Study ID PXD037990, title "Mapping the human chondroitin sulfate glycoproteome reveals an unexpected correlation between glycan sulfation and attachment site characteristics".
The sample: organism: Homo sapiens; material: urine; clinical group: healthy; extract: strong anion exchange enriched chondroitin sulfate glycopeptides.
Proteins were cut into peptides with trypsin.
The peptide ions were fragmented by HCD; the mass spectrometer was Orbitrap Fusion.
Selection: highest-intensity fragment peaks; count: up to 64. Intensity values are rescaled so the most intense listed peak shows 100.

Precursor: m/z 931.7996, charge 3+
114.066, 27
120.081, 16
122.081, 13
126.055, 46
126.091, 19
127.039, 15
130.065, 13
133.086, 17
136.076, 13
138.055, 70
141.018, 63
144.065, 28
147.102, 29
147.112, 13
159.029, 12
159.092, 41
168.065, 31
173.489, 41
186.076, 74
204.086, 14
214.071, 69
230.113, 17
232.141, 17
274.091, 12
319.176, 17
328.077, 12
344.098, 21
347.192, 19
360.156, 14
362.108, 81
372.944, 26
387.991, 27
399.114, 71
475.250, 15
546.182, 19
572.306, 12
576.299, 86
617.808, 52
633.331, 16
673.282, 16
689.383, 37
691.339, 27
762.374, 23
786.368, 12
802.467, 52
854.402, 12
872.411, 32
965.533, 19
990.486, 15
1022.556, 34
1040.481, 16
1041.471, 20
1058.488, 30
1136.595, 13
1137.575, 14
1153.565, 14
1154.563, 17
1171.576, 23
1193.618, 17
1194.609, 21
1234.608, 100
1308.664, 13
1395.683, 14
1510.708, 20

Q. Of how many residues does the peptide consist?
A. It contains 25 residues.

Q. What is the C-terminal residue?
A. Lysine [K].

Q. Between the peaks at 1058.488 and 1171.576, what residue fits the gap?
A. Gap of 113.088 observed, consistent with residue mass 113.084 for leucine or isoleucine (L/I).

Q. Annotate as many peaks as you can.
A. y1 +K at 147.112; y3 +AE at 347.192; y4 +Q at 475.250; y5 +T at 576.299; y6 +I at 689.383; y7 +L at 802.467; y8 +Y at 965.533; y9 +G at 1022.556; y10 +N at 1136.595; y11 +G at 1193.618; b2 +QT at 230.113; b5 +TLQ at 572.306; b8 +QGD at 872.411; b9 +W at 1058.488; b10 +L at 1171.576; b8-H2O at 854.402; b9-H2O at 1040.481; b9-NH3 at 1041.471; b10-H2O at 1153.565; b10-NH3 at 1154.563; immonium Y at 136.076; immonium W at 159.092

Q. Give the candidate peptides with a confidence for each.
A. QTTLQQGDWLIDSNGNGYLITQAEK
Confidence: confident
Competing matches: none in contention

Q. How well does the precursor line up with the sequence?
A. theoretical_mz=931.7945; error=+5.5 ppm.

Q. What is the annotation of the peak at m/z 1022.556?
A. m/z 1022.556: y9, the last 9 residues (GYLITQAEK), charge 1+.

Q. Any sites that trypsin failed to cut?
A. None.